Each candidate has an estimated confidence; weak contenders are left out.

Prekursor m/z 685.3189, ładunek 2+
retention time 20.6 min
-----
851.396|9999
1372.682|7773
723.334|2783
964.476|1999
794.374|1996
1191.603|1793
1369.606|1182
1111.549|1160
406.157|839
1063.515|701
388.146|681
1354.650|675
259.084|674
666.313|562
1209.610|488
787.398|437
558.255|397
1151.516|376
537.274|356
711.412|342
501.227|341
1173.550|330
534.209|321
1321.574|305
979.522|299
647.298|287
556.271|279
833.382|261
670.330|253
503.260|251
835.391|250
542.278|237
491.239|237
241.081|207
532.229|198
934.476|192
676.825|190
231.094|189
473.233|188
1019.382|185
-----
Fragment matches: 851.396 -> y8, 723.334 -> y6, 964.476 -> y9, 794.374 -> y7, 1111.549 -> y10, 406.157 -> b3, 388.146 -> b3-H2O, 666.313 -> y5, 558.255 -> b5-H2O, 537.274 -> y4, 501.227 -> b4-H2O, 647.298 -> b6, 556.271 -> y10++, 241.081 -> b2-H2O, 231.094 -> a2
Potential peptides:
* EEFIGAGEQARY (confidence 99%)
Monoisotopic mass: 1368.6310 Da
Error: -5.7 ppm
Share of listed intensity explained: 55%
Cleavages seen: 7 of 11
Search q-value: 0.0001

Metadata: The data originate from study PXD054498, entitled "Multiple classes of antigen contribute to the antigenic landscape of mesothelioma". In terms of species, the sample is from Homo sapiens. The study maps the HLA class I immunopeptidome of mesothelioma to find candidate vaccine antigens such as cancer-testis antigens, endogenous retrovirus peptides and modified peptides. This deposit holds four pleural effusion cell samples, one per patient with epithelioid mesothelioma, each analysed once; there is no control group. No protease step here; the peptides were measured undigested. Analysis was carried out on Bruker Daltonics timsTOF series.